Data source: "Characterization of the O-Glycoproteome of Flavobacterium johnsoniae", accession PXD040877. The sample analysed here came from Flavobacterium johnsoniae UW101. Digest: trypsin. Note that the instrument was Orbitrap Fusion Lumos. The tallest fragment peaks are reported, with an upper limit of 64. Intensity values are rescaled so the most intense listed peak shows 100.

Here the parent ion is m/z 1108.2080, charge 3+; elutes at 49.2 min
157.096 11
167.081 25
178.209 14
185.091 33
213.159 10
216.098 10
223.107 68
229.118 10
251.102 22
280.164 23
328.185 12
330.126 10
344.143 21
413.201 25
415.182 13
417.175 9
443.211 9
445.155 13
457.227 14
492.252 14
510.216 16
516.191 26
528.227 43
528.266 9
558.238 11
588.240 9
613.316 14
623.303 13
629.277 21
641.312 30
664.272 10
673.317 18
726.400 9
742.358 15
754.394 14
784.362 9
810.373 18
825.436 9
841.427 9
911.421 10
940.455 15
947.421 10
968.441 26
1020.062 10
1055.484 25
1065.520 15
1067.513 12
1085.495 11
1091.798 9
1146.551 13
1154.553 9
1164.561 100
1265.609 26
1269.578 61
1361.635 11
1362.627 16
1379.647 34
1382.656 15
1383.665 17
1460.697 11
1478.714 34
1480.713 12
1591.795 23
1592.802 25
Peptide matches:
1) SYPSIDDLLADDVDLVIVNTPVGTHYEYAK - 90%
Chemical formula: C150H228N34O51; Theoretical neutral mass: 3321.6293 Da; Precursor mass error: -8.2 ppm; Share of listed intensity explained: 56%; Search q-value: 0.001; Source protein: Oxidoreductase domain protein (Fjoh_1166, A5FKS2); Species: Flavobacterium johnsoniae; Stretches of unproven order: S1-Y2, P3-V16, Y26-K30
Ions assigned:
y5 673.317
y6 810.373
y7 911.421
y8 968.441
y9 1067.513
y10 1164.561
y11 1265.609
y12 1379.647
y13 1478.714
y14 1591.795
b2 251.102
y10-H2O 1146.551
y12-H2O 1361.635
y12-NH3 1362.627
y13-H2O 1460.697
b4-H2O 417.175
a2 223.107
int. VDL 328.185
int. DDV 330.126
int. IDD 344.143
int. PSID 413.201
int. LADD 415.182
int. DVDL 443.211
int. DDVD 445.155
int. IDDL 457.227
int. PVGTH 492.252
int. PSIDD 528.227
int. PSIDDL 641.312
y14 M+1 1592.802